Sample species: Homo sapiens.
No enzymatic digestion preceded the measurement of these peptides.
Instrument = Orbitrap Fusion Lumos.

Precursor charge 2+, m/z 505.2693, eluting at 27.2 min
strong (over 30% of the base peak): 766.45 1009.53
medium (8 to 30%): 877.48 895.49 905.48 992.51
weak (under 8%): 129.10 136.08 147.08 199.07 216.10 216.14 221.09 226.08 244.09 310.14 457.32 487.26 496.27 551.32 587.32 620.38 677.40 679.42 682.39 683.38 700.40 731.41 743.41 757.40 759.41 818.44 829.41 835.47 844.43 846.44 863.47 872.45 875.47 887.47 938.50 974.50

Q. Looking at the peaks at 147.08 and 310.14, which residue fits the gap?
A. The two peaks differ by 163.06; this matches tyrosine (Y), residue mass 163.06.

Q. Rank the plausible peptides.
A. NESKKLYGA (0.99)

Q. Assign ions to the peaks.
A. 136.08 Imm-Y | 147.08 y(2) | 216.10 a(2) | 226.08 b(2)-H2O | 244.09 b(2) | 310.14 y(3) | 457.32 SKKL internal | 496.27 p-H2O²⁺ | 551.32 y(5) | 587.32 b(5) | 679.42 y(6) | 682.39 b(6)-H2O | 683.38 b(6)-NH3 | 700.40 b(6) | 766.45 y(7) | 835.47 a(7) | 846.44 b(7)-NH3 | 863.47 b(7) | 877.48 y(8)-H2O | 895.49 y(8) | 1009.53 p